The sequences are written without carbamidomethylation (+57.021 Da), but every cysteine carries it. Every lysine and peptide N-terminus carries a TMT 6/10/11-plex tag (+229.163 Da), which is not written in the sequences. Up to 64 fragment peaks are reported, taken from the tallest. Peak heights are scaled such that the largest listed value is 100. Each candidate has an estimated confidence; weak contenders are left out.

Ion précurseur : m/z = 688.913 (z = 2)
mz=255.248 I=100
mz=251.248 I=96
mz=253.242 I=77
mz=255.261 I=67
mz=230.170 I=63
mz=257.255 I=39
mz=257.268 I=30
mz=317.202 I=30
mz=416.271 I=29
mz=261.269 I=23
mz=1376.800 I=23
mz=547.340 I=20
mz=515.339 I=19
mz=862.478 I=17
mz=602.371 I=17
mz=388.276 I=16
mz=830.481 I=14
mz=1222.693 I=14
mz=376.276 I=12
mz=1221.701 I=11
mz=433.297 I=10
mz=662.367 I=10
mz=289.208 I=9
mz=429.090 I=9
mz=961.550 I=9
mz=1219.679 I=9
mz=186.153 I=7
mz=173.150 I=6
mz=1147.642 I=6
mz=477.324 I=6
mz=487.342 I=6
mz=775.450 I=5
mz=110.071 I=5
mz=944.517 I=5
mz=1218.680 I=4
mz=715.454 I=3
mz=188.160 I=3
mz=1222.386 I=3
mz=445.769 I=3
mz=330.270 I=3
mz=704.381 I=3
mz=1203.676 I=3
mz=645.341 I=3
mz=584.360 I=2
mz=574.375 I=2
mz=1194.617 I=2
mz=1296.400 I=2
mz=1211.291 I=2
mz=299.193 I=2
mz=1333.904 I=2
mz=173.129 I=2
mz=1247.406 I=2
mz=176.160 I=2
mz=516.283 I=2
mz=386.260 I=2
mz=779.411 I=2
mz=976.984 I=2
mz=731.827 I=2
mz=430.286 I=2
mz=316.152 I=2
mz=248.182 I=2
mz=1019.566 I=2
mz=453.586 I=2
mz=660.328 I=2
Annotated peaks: 376.276 (y1); 433.297 (y2); 547.340 (y3); 662.367 (y4); 775.450 (y5); 862.478 (y6); 961.550 (y7); 317.202 (b1); 416.271 (b2); 515.339 (b3); 602.371 (b4); 715.454 (b5); 830.481 (b6); 944.517 (b7); 645.341 (y4-NH3); 584.360 (b4-H2O); 289.208 (a1); 388.276 (a2); 487.342 (a3); 574.375 (a4); 316.152 (int(SLD)); 230.170 (intact tag)
Assignment: SVVSLDNGK (confident, 99%)
Modifications: only the fixed ones
Molecular formula: C54[13C]8H107N13[15N]2O19
Monoisotopic mass: 1375.8077 Da
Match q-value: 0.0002
Protein's organism: Cyprinodon variegatus
Observed mass: 1375.811 Da
Order taken from the database: none

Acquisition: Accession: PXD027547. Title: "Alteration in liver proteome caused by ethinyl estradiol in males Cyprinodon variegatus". The biological source of the sample is Cyprinodon variegatus. Sample details: run type: fraction series; material: liver; sex: male; TMT mix: 5 ethinyl estradiol 100 ng/L pools and 5 solvent control (DMSO) pools; time: 7 days exposure. Digest: trypsin. Instrument used: LTQ Orbitrap Elite.